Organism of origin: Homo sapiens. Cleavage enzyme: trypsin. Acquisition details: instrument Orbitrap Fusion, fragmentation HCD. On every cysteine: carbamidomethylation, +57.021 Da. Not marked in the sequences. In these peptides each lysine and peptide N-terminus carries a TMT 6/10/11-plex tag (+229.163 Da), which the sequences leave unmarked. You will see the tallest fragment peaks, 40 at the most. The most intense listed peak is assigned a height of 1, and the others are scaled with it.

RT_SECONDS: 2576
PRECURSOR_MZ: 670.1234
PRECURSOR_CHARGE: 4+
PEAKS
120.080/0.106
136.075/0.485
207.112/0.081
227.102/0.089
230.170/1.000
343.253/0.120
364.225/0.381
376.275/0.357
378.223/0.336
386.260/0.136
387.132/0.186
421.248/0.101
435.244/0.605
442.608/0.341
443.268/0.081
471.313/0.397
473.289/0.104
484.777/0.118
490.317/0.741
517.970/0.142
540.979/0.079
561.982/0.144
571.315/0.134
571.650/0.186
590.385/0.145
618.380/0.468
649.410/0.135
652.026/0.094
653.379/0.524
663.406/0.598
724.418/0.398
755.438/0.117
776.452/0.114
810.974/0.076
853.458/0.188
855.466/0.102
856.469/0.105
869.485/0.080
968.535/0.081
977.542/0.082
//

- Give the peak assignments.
  230.17: tag ion
490.32: y2
435.24: b5^2
663.41: b7^2
653.38: y3
136.08: immonium Y
618.38: b3
724.42: y4
471.31: b2
376.28: y1
442.61: b7^3
378.22: b4^2
853.46: y5
387.13: int PEC
571.65: b10^3 13C
590.39: a3
517.97: b9^3
571.32: b10^3
343.25: b1
484.78: b6^2
755.44: b4
776.45: b9^2
120.08: immonium F
856.47: b10^2
473.29: y2-NH3
855.47: y10^2
652.03: b12^3
227.10: int PE
869.49: b5

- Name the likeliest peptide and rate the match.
  LQFHNVKPECLEAYNK
Estimated probability: 99%
Other candidates: none

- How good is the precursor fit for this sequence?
  The deviation from the calculated m/z of 670.1239 is -0.8 ppm.

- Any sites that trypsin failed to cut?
  It has none.